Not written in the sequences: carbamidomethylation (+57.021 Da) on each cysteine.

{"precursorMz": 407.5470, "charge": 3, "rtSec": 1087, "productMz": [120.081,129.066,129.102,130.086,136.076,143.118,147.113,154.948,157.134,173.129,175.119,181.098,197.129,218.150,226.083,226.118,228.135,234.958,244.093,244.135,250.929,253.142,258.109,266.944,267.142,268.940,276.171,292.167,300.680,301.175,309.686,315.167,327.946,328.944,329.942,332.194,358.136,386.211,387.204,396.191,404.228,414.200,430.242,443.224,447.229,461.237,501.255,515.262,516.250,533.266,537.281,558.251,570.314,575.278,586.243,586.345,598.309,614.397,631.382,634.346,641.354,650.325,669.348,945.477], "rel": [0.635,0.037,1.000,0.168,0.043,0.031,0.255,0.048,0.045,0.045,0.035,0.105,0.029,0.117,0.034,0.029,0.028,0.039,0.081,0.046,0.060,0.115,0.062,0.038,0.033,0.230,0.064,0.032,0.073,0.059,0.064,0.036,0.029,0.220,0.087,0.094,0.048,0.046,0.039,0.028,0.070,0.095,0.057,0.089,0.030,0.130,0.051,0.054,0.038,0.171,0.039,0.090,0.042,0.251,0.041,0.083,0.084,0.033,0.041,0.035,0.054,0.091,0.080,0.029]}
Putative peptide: FKQEINENAK [99%]
Theoretical neutral mass: 1219.6197 Da
Precursor error: -0.4 ppm
Backbone bonds with an ion: 9 of 9
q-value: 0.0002
Peak annotations: 147.113 = y1+ | 218.150 = y2+ | 332.194 = y3+ | 461.237 = y4+ | 575.278 = y5+ | 945.477 = y8+ | 537.281 = y9++ | 276.171 = b2+ | 404.228 = b3+ | 533.266 = b4+ | 267.142 = b4++ | 129.102 = y1-H2O+ | 130.086 = y1-NH3+ | 315.167 = y3-NH3+ | 443.224 = y4-H2O+ | 558.251 = y5-NH3+ | 386.211 = b3-H2O+ | 387.204 = b3-NH3+ | 515.262 = b4-H2O+ | 516.250 = b4-NH3+ | 226.083 = internal NE-H2O | 228.135 = internal IN | 244.093 = internal NE | 258.109 = internal QE | 358.136 = internal NEN | 120.081 = imm. F

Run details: Sample details: organism: Metallosphaera javensis and Candidatus Micrarchaeota ARM-1; material: whole cells; treatment: co-culture with symbiont ARM-1. Digestion was done with trypsin. MS instrument: Orbitrap Exploris 480 | fragmentation: HCD.